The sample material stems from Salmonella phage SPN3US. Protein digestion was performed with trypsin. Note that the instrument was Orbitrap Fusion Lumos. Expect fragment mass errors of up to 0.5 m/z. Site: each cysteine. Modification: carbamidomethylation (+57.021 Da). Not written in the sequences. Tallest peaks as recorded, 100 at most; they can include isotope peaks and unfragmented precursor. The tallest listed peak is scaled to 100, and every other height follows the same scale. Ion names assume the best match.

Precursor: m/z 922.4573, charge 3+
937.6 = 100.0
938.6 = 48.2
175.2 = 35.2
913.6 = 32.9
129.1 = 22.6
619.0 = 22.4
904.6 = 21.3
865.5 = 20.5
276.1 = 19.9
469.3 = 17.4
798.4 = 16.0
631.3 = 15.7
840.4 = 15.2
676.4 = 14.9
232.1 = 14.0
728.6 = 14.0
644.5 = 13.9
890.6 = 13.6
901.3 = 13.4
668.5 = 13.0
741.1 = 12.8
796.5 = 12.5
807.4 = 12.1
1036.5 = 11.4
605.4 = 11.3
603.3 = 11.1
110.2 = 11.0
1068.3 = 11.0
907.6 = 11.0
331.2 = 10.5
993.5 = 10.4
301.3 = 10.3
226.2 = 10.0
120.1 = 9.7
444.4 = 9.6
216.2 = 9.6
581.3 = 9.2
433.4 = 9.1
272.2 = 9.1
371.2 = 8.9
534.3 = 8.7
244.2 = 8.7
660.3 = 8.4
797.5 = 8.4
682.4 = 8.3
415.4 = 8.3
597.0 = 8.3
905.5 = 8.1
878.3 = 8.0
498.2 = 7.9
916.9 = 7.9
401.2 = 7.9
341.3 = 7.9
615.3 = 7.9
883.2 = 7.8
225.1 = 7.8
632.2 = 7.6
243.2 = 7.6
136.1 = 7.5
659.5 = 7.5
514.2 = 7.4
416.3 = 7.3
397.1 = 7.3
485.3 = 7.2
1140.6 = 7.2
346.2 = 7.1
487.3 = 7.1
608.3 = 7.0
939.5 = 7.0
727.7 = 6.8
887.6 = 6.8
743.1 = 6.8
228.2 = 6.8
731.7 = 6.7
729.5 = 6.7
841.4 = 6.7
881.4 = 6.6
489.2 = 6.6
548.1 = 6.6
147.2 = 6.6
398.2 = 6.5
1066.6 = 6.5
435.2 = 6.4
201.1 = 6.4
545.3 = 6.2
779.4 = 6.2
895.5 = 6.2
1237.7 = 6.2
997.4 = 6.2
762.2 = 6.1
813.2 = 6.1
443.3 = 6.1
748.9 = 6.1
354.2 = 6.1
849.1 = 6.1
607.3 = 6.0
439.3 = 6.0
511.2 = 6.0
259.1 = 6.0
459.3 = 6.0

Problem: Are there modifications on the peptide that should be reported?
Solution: Yep: oxidation on M9.

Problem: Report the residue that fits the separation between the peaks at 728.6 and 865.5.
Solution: The interval measures 136.9 and matches histidine (H), residue mass 137.1.

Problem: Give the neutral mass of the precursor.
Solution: The calculation (m/z − 1.00728) × 3 returns 2764.350 Da.

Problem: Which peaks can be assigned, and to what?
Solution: 110.2 [immonium H] | 120.1 [immonium F] | 136.1 [immonium Y] | 175.2 [y1] | 216.2 [b2] | 244.2 [y4 2+] | 433.4 [y7 2+] | 469.3 [y4-H2O] | 487.3 [y4] | 615.3 [y5] | 631.3 [b5] | 632.2 [b5 13C] | 727.7 [y12 2+] | 728.6 [y6] | 729.5 [y6 13C] | 796.5 [y13 2+ or y20 3+] | 865.5 [y7] | 895.5 [b8-H2O] | 913.6 [b8] | 993.5 [y8] | 1068.3 [y18 2+]

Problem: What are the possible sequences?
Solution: TNYDHPNAM[Oxidation]DHSLLFQHLQALKR
Confidence: very high

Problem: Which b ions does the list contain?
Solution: b2, b5 and b8.

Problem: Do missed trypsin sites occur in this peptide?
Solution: The chain stayed uncut after K22, which makes 1.